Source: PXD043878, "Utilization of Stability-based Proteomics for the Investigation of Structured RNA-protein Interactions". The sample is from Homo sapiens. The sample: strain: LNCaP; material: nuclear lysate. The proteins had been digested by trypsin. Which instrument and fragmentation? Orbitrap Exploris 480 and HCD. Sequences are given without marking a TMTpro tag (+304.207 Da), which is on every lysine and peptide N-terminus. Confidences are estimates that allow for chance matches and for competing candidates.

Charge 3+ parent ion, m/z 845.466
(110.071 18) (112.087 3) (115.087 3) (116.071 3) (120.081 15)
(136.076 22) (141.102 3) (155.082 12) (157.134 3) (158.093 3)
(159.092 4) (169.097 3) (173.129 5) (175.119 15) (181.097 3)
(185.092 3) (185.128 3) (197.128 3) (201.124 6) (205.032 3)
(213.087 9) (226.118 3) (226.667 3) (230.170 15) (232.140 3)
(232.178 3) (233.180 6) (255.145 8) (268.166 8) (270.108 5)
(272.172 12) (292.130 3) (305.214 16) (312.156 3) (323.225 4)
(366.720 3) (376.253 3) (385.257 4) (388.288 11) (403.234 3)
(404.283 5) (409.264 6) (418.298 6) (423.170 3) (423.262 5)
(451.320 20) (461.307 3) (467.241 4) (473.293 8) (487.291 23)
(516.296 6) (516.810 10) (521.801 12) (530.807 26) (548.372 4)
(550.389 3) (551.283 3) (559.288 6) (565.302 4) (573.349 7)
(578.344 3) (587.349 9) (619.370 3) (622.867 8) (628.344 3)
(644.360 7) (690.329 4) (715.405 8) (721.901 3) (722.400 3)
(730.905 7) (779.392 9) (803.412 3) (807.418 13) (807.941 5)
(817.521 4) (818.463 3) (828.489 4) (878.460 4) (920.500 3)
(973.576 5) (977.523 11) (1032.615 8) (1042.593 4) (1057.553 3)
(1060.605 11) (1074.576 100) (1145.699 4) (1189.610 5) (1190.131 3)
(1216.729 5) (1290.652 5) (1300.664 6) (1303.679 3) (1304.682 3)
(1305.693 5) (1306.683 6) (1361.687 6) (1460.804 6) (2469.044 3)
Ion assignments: y1 at 175.119; y2 at 272.172; y3 at 385.257; y4 at 516.296; y5 at 644.360; y6 at 807.418; y7 at 920.500; y8 at 977.523; y9 at 1074.576; y10 at 1189.610; y11 at 1290.652; y12 at 1361.687; b4 2+ at 366.720; b5 2+ at 423.262; b6 at 973.576; b6 2+ at 487.291; b7 at 1060.605; b7 2+ at 530.807; b8 2+ at 587.349; b9 2+ at 622.867; b11 at 1460.804; b11 2+ at 730.905; b13 2+ at 807.941; y1-NH3 at 158.093; y2-NH3 at 255.145; y9-NH3 at 1057.553; b4-NH3 at 715.405; b5-NH3 at 828.489; b7-H2O at 1042.593; b7-H2O 2+ at 521.801; b8-H2O 2+ at 578.344; b11-H2O 2+ at 721.901; a7 at 1032.615; internal PG at 155.082; internal AL-CO at 157.134; internal SI-CO at 173.129; internal DP-CO at 185.092; internal AL at 185.128; internal SI at 201.124; internal DP at 213.087; internal PGL at 268.166; internal DPG at 270.108; internal YQ at 292.130; internal YQM at 423.170; internal PGLYQ at 559.288; internal PGLYQM at 690.329; R-NH3 immonium at 112.087; Y immonium at 136.076; whole tag at 305.214; b11-H2O 2+ M+1 at 722.400
Match: RAEALQSIATDPGLYQMLPR (99%)
PTMs: only the fixed ones | Matched intensity: 64% | Cleavages seen: 16 of 19